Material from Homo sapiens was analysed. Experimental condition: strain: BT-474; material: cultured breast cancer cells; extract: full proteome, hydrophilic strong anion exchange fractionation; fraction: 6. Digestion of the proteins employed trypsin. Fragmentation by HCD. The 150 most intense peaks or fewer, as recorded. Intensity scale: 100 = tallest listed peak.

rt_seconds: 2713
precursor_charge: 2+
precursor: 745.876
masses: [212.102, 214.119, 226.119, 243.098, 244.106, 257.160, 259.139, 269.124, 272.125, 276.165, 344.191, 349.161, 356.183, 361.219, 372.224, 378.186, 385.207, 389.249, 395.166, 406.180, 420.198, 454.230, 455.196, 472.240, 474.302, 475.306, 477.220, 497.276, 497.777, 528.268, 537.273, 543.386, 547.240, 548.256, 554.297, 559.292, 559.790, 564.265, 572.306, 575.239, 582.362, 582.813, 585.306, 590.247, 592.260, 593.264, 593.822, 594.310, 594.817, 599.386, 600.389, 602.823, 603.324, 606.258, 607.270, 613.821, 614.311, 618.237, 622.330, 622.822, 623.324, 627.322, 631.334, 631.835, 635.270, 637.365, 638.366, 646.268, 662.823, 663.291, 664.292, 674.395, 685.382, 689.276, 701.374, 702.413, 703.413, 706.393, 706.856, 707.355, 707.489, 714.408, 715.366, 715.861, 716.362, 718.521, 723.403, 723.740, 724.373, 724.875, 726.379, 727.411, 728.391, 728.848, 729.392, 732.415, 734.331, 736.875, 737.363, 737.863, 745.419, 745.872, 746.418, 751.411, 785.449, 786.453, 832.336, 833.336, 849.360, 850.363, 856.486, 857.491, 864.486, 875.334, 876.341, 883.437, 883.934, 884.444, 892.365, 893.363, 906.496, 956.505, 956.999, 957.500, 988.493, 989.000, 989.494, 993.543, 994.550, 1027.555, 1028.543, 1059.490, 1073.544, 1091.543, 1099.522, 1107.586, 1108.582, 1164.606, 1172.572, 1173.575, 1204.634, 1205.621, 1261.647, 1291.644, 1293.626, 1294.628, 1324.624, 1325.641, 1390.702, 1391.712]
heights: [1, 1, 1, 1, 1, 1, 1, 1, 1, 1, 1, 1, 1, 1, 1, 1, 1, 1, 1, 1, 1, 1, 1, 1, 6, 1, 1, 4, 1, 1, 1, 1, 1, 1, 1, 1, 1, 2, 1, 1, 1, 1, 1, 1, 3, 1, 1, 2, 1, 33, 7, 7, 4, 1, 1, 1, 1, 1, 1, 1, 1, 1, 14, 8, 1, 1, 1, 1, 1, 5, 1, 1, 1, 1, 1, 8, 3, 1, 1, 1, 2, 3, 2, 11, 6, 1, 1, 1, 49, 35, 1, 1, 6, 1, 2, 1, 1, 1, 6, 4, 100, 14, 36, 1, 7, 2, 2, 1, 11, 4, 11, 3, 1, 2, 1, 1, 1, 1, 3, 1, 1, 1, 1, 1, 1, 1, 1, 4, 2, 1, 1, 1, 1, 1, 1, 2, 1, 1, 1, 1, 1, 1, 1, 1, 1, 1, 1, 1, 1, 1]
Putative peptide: (carb)-WGPNHAADPIITR (secure, 99%)
Formula: C66H99N21O19
Calculated mass: 1489.7426 Da
Matched intensity: 32%
Backbone bonds with an ion: 10 of 12
Protein: ADP-ribose pyrophosphatase, mitochondrial (NUDT9, Q9BW91)
Position in protein: 165-177
What each peak is:
ion	m/z
y2	276.165
y3	389.249
y5	599.386
y6	714.408
y7	785.449
y8	856.486
y9	993.543
y9^2+	497.276
y10	1107.586
y10^2+	554.297
y11	1204.634
y11^2+	602.823
y12^2+	631.334
b5	635.270
b8	892.365
y2-NH3	259.139
y3-NH3	372.224
y5-NH3	582.362
y11-H2O^2+	593.822
y11-NH3^2+	594.310
y12-H2O^2+	622.330
y12-NH3^2+	622.822
b5-NH3	618.237
b6-NH3	689.276
b8-NH3	875.334
a5	607.270
p-H2O^2+	736.875
p-NH3^2+	737.363
p^2+	745.872
internal PN	212.102
internal GPN	269.124
internal PNH	349.161
internal HAAD	395.166
internal GPNH	406.180
internal PNHA	420.198
internal PNHAAD	606.258
y9^2+ M+1	497.777
y11-NH3^2+ M+1	594.817
y5 M+1	600.389
y11^2+ M+1	603.324
y12-NH3^2+ M+1	623.324
y12^2+ M+1	631.835
p-NH3^2+ M+1	737.863
y7 M+1	786.453
y8 M+1	857.491
b8-NH3 M+1	876.341
b8 M+1	893.363
y9 M+1	994.550
y10 M+1	1108.582